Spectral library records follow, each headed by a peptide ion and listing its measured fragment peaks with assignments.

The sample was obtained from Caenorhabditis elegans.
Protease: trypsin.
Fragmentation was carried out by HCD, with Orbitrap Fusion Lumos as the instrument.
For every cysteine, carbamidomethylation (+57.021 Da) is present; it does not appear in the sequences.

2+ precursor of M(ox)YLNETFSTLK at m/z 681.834
110.256,3
120.081,8 <immonium F>
122.907,4
129.103,15 <y1-H2O>
133.043,5
136.076,16 <immonium Y>
147.114,16 <y1>
148.058,5
148.069,7
156.242,5
174.092,5
178.250,8
201.123,7
202.084,5
219.114,22
219.924,6
226.119,10
235.146,10
247.110,15 <b2-CH4SO>
260.198,9 <y2>
261.476,6
276.158,8
283.113,100 <a2>
283.146,5
287.143,7
311.108,37 <b2>
360.195,11 <b3-CH4SO>
424.192,35 <b3>
448.278,18 <y4>
595.350,15 <y5>
613.313,7
618.343,9
649.832,14
696.396,22 <y6>
765.365,9
825.439,16 <y7>
835.426,10
899.426,10
922.464,10 <y8-NH3>
939.483,85 <y8>
950.465,8
982.474,8
1052.566,66 <y9>
1142.522,8
1215.634,17 <y10>
1216.613,8
1225.609,9
1226.616,12
Estimated confidence: high, 99%

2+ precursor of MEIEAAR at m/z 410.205
110.072,5
115.087,4
120.081,12
129.103,21
130.086,9
136.076,18
136.086,4
139.129,4
143.118,6
147.113,15
148.939,4
158.093,8 <y1-NH3>
159.113,12
160.075,5
170.061,38
173.130,8
175.120,58 <y1>
178.253,6
181.134,6
183.114,7
185.093,8
185.167,4
188.075,32
189.847,5
197.129,7
199.110,6
203.104,19
215.140,14 <int(EI-CO)>
219.150,5
220.109,8
227.104,5
229.003,7
229.131,8 <y2-NH3>
231.097,7
233.096,42 <a2>
234.145,7
243.135,9 <int(EI)>
245.132,9
246.157,9 <y2>
247.013,13
248.012,15
255.150,10
260.199,7
261.092,40 <b2>
271.027,12
272.030,15
273.122,5
300.169,8 <y3-NH3>
311.173,6
317.194,38 <y3>
321.179,6
343.150,5
357.218,6
385.216,8
401.734,21
422.227,6
428.230,8 <y4-H2O>
446.238,63 <y4>
448.230,8
475.288,8
492.225,13
512.282,7
522.260,8
532.291,16
534.347,10
537.251,8
559.323,100 <y5>
588.375,14
617.378,10
618.324,7
620.334,8
645.371,11
655.269,6
663.384,16
670.359,13 <y6-H2O>
688.366,60 <y6>
705.358,14
707.348,7
760.439,9
Estimated confidence: high, 99%

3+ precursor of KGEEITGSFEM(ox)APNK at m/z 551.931
120.081,72 <immonium F>
122.785,11
129.103,70 <y1-H2O>
136.076,30
147.113,30 <y1>
148.066,34
155.119,15
175.120,28
183.114,22
194.449,13
200.137,17
207.114,29
215.138,22
219.116,23
221.256,16
226.121,19
227.065,14
233.167,44
240.099,19
241.156,23
244.590,14
251.103,36
259.042,16
303.793,16
318.149,31
322.187,49
358.210,77 <y3>
429.248,42 <y4>
444.215,35 <b4>
452.231,18
477.203,19
509.245,18
512.289,16 <y5-CH4SO>
517.754,53
520.300,43
542.276,17
542.775,100
546.290,51
557.299,48 <b5>
576.283,58 <y5>
584.272,17
606.820,77
640.330,23 <b6-H2O>
641.328,30 <b6-NH3>
662.341,21
662.836,24
687.330,16
688.334,28
705.326,91 <y6>
715.365,43 <b7>
727.878,25
759.371,42
763.403,71
784.386,43 <b8-H2O>
786.435,63
788.397,17 <y7-CH4SO>
802.399,68 <b8>
834.363,47
842.354,62
846.446,45
852.401,41 <y7>
857.484,32
874.399,78
939.439,25 <y8>
949.460,21 <b9>
989.424,26
1002.486,31
1078.514,23 <b10>
1212.624,34
1213.611,22
Estimated confidence: high, 99%

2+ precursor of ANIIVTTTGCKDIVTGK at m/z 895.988
123.916,10
129.102,11 <y1-H2O>
147.938,12
178.237,28
178.254,34
186.089,65 <b2>
195.492,13
270.344,18
295.698,14
299.174,100 <b3>
305.186,18 <y3>
310.177,32
311.836,16
404.252,24 <y4>
412.256,37 <b4>
548.638,16
690.867,22
864.419,25
865.970,18
977.497,21 <y9>
1078.556,20 <y10>
1180.613,21
1280.648,54 <y12>
1281.655,65 <y12 13C>
1379.730,40 <y13>
1380.716,46
1597.038,20
1604.620,19
Estimated confidence: high, 99%

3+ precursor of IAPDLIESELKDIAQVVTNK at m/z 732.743
115.907,11
120.081,31
121.495,12
124.193,16
129.102,34 <y1-H2O>
136.077,13
147.114,16 <y1>
157.134,39 <a2>
159.093,15
178.248,33
185.094,18 <int(PD-CO)>
185.129,46 <b2>
213.088,100 <int(PD)>
261.157,40 <y2>
316.032,19
326.173,84 <int(PDL)>
362.204,48 <y3>
411.266,20
439.259,20 <int(PDLI)>
461.273,38 <y4>
560.346,28 <y5>
568.295,30 <int(PDLIE)>
615.358,22
624.276,20
658.841,23
671.372,51 <y6-NH3>
671.708,91
688.393,22
722.906,32 <y13(2+)>
759.436,39 <y7>
778.426,27 <y14-H2O(2+)>
778.913,23 <y14-NH3(2+)>
779.437,27
787.426,40 <y14(2+)>
787.928,92
843.971,47 <y15(2+)>
897.448,22
900.517,51 <y16(2+)>
901.016,73 <y16(2+) 13C>
958.025,46 <y17(2+)>
958.530,69 <y17(2+) 13C>
987.550,52 <y9>
1006.551,70 <y18(2+)>
1007.058,99 <y18(2+) 13C>
Estimated confidence: high, 99%